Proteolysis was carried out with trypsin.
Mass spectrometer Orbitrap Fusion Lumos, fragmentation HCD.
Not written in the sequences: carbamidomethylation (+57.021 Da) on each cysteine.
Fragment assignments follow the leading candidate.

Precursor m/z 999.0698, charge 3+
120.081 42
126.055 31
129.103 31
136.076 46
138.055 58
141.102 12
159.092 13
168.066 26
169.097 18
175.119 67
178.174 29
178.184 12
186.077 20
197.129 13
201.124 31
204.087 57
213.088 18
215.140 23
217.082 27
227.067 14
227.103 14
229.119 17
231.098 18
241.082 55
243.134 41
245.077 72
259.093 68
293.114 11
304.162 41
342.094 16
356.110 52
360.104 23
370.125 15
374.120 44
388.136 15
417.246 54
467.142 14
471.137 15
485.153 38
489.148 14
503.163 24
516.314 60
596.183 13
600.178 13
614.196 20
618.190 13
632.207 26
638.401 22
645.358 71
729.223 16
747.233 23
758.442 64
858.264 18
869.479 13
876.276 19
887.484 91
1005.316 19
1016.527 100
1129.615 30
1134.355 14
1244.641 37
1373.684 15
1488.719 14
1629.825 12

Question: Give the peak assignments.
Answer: 175.12 is y1 | 304.16 is y2 | 417.25 is y3 | 516.31 is y4 | 645.36 is y5 | 758.44 is y6 | 887.48 is y7 | 1016.53 is y8 | 1129.62 is y9 | 1244.64 is y10 | 1373.68 is y11 | 1488.72 is y12 | 259.09 is b2 | 374.12 is b3 | 503.16 is b4 | 632.21 is b5 | 747.23 is b6 | 876.28 is b7 | 1005.32 is b8 | 1134.36 is b9 | 869.48 is y7-H2O | 241.08 is b2-H2O | 356.11 is b3-H2O | 485.15 is b4-H2O | 614.20 is b5-H2O | 729.22 is b6-H2O | 858.26 is b7-H2O | 231.10 is a2 | 201.12 is internal DL-CO | 215.14 is internal LE-CO | 217.08 is internal ED-CO | 227.07 is internal ED-H2O | 229.12 is internal DL | 243.13 is internal LE | 245.08 is internal ED | 342.09 is internal EDD-H2O | 360.10 is internal EDD | 370.13 is internal EEE-H2O | 388.14 is internal EEE | 489.15 is internal DEED

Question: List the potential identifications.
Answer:
* EEDEEDEEEEEDDEDLEELEVLER (99%)

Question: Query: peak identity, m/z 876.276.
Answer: It is b7 at m/z 876.276: the first 7 residues (EEDEEDE), charge 1+.

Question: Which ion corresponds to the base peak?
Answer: What appears at m/z 1016.527 is y8, namely the last 8 residues (EELEVLER), charge 1+.

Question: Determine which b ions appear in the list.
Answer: b2, b3, b4, b5, b6, b7, b8 and b9.

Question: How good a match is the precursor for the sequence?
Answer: Expected m/z 999.0617; deviation +8.1 ppm.